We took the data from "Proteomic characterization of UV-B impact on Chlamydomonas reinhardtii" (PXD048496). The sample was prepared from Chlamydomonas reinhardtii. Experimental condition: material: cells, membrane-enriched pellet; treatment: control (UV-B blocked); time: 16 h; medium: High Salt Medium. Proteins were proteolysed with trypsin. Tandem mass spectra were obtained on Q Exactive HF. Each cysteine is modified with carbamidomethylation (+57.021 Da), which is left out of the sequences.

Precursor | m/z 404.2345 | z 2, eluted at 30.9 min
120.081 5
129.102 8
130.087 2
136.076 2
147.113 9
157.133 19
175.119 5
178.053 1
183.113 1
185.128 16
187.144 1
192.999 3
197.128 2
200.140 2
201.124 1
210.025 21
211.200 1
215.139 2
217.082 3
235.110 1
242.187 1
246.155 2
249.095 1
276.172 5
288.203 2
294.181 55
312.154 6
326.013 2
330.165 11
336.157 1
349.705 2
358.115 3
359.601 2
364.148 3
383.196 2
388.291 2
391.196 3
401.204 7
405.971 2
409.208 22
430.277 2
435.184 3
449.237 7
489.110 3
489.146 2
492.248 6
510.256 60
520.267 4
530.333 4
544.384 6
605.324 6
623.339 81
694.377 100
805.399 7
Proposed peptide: LAITDFK - 0.99
Monoisotopic mass: 806.4538 Da
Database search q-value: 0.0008
Species: Chlamydomonas reinhardtii
Order taken from the database: none
Peak identities:
ion	m/z
imm. F	120.081
y1-H2O	129.102
y1-NH3	130.087
y1	147.113
a2	157.133
b2	185.128
internal-IT-CO	187.144
internal-IT-H2O	197.128
internal-IT	215.139
internal-TD	217.082
y2-H2O	276.172
y2	294.181
internal-ITD-H2O	312.154
internal-ITD	330.165
internal-TDF	364.148
y3-H2O	391.196
internal-AITD	401.204
y3	409.208
y4-H2O	492.248
y4	510.256
y5-H2O	605.324
y5	623.339
y6	694.377